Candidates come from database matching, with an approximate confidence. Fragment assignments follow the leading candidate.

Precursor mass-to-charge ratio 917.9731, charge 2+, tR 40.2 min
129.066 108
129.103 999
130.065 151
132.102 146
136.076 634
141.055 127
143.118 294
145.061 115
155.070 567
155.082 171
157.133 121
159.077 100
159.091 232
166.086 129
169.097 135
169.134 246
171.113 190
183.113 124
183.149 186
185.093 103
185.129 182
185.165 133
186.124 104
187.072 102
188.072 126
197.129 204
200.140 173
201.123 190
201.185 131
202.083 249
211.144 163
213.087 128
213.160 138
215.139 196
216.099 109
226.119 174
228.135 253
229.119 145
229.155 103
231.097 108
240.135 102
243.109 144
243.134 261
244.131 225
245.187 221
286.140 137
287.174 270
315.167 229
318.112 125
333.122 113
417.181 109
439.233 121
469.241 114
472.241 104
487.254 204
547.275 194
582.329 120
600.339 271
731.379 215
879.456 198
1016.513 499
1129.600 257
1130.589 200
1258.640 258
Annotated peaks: {"132.102": "y1 +L", "245.187": "y2 +L", "244.131": "b2 +KD", "487.254": "b5 +GSV", "600.339": "b6 +I", "731.379": "b7 +M", "1016.513": "b10 +GEV", "1129.600": "b11 +I", "1258.640": "b12 +E", "226.119": "b2-H2O", "469.241": "b5-H2O", "582.329": "b6-H2O", "202.083": "internal SGG", "228.135": "internal GGL", "286.140": "internal GEV", "315.167": "internal SGGL", "318.112": "internal MGE", "333.122": "internal MSGG", "417.181": "internal MGEV"}
Leading candidate: KDGSVIMGEVIEMSGGLL
ID confidence: 0.99
Close rivals: none found
Chemical formula: C78H135N19O27S2 | Backbone bonds with an ion: 9 of 17 | Taxon: Nitrospira moscoviensis

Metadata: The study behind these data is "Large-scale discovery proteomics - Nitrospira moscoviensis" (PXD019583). The sample was taken from Nitrospira moscoviensis. Sample conditions: strain: M-1; genome: NZ_CP011801.1; material: cells; medium: NOB mineral salts medium with nitrite; setting: membrane bioreactor, steady state; extract: membrane protein fraction (DDM solubilised). Protease: chymotrypsin. The data come from Q Exactive.